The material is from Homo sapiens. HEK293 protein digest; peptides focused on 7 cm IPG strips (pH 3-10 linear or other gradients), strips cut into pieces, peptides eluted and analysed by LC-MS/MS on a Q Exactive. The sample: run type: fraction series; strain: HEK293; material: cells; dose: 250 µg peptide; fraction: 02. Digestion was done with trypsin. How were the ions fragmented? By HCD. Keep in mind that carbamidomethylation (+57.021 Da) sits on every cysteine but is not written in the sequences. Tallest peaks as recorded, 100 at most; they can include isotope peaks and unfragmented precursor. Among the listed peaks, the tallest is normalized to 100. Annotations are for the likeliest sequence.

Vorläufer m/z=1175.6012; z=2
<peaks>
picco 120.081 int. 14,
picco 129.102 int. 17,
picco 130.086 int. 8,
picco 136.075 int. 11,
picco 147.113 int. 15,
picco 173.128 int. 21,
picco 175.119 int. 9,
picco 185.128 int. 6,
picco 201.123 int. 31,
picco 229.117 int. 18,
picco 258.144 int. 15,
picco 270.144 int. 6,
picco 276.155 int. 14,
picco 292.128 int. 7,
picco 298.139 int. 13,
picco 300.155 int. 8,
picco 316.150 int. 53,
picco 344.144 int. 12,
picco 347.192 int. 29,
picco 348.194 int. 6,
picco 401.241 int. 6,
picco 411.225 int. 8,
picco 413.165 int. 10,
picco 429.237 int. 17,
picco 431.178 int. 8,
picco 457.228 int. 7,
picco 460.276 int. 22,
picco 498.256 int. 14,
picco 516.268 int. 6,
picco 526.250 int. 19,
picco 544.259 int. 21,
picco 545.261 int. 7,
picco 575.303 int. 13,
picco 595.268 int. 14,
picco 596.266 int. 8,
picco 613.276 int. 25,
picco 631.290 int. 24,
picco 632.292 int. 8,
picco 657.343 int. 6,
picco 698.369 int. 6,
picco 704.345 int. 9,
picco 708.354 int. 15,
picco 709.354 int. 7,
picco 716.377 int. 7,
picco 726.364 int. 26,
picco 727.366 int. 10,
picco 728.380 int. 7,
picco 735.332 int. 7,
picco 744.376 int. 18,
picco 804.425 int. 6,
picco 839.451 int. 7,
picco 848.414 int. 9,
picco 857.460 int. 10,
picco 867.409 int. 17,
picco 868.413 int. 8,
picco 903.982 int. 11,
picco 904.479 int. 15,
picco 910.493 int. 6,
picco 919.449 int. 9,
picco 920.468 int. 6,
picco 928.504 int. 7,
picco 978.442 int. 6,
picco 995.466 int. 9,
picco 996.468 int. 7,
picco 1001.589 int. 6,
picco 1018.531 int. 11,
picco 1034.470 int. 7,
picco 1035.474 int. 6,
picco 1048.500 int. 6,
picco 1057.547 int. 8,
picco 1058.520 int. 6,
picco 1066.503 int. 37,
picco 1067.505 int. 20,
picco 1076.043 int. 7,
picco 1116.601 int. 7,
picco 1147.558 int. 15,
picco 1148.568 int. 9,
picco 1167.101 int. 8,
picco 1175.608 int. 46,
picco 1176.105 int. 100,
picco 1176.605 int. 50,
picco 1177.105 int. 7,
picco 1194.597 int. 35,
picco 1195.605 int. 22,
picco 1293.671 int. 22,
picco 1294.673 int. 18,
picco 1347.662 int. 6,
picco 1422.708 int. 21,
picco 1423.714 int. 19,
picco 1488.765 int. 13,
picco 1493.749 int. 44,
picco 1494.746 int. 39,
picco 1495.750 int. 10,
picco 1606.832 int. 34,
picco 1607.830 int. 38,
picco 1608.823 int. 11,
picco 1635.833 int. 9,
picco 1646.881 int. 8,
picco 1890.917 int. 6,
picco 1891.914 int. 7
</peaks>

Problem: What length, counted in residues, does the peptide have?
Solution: It has 21 residues.

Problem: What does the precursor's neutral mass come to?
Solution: 2349.188 Da. Working: subtract the proton mass 1.00728 from the m/z, then multiply by 2.

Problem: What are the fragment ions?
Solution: y1-H2O (129.102) | y1-NH3 (130.086) | imm(Y) (136.075) | y1 (147.113) | a2 (173.128) | int. IA (185.128) | b2 (201.123) | int. LD (229.117) | y2-H2O (258.144) | y2 (276.155) | int. QY (292.128) | b3-H2O (298.139) | int. AEV (300.155) | b3 (316.150) | int. DLD (344.144) | y3 (347.192) | y3 13C (348.194) | a4 (401.241) | b4-H2O (411.225) | b4 (429.237) | int. DLDS (431.178) | int. LDLD (457.228) | y4 (460.276) | a5 (516.268) | b5-H2O (526.250) | b5 (544.259) | b5 13C (545.261) | y5 (575.303) | b6-H2O (613.276) | b6 (631.290) | b6 13C (632.292) | y6 (704.345) | a7 (716.377) | b7-H2O (726.364) | b7-H2O 13C (727.366) | b7 (744.376) | b8-H2O (839.451) | b8 (857.460) | y7 (867.409) | y7 13C (868.413) | y16++ (903.982) | y16++ 13C (904.479) | b9-H2O (910.493) | b9 (928.504) | y8-NH3 (978.442) | y8 (995.466) | y8 13C (996.468) | y9-H2O (1048.500) | b10 (1057.547) | y9 (1066.503) | y9 13C (1067.505) | precursor-NH3++ (1167.101) | precursor++ (1175.608) | precursor++ 13C (1176.105) | precursor++ 13C2 (1176.605) | precursor++ 13C3 (1177.105) | y10 (1194.597) | y10 13C (1195.605) | y11 (1293.671) | y11 13C (1294.673) | y12 (1422.708) | y12 13C (1423.714) | y13 (1493.749) | y13 13C (1494.746) | y13 13C2 (1495.750) | y14 (1606.832) | y14 13C (1607.830) | y14 13C2 (1608.823) | b17 (1890.917) | b17 13C (1891.914)

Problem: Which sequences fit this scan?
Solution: SLDLDSIIAEVKAQYEDIAQ[+0.9840]K, 99%